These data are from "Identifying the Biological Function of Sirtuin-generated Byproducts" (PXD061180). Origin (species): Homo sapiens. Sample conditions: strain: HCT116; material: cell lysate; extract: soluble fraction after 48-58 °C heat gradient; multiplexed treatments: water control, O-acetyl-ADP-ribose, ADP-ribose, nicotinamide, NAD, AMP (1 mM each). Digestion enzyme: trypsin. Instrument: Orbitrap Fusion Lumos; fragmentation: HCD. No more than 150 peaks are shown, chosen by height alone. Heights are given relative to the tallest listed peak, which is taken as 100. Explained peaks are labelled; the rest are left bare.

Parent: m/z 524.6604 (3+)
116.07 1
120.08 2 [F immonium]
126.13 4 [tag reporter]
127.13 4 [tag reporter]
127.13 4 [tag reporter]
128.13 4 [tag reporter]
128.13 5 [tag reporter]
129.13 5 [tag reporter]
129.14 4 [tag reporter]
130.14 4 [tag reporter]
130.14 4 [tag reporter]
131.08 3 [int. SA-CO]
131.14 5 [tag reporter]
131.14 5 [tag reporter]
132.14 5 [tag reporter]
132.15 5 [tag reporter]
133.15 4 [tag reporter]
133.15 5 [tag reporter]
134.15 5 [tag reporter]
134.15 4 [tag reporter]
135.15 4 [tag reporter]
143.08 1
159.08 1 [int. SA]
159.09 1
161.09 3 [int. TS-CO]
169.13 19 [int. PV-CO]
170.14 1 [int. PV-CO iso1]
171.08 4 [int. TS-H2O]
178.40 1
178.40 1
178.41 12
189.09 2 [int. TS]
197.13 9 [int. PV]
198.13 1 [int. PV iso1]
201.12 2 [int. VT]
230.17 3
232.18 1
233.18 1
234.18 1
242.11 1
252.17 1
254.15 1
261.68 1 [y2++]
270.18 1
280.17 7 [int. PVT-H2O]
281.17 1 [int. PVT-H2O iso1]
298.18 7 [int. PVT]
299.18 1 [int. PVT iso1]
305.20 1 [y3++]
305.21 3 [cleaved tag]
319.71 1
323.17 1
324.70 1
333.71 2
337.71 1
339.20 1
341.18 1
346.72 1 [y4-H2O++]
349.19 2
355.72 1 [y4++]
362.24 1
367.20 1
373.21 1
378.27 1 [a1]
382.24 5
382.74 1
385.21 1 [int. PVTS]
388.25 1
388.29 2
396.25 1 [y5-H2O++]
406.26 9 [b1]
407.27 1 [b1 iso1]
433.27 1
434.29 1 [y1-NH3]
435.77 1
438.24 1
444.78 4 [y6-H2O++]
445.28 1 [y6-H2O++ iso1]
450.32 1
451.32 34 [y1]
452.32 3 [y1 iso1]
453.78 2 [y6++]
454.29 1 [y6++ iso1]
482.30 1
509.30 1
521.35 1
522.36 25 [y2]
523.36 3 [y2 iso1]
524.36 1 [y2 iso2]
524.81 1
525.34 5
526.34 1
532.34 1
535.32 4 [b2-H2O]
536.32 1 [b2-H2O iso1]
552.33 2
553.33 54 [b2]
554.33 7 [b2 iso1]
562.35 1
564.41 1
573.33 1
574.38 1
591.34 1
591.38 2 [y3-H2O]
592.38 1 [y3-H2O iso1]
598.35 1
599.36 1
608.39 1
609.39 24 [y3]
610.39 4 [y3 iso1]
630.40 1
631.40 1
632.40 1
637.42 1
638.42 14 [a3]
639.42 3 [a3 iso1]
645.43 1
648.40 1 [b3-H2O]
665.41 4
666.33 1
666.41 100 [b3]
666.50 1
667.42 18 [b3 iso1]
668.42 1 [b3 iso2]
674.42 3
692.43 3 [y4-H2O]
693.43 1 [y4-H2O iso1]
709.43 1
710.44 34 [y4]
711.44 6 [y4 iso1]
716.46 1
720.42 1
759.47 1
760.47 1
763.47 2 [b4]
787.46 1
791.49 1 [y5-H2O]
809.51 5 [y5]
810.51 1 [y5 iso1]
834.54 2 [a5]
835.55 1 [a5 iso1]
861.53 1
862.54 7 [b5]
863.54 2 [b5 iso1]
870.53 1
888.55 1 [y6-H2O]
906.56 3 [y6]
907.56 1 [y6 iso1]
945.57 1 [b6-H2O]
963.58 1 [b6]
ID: [TMTpro]-TFIPVTSAK[TMTpro] (0.99)
Chemical formula: C61[13C]14H124N12[15N]4O19; Calculated monoisotopic mass: 1570.9580 Da; Backbone bonds with an ion: 8 of 8; From protein: CD44 antigen (CD44, P16070); Position in protein: 572-580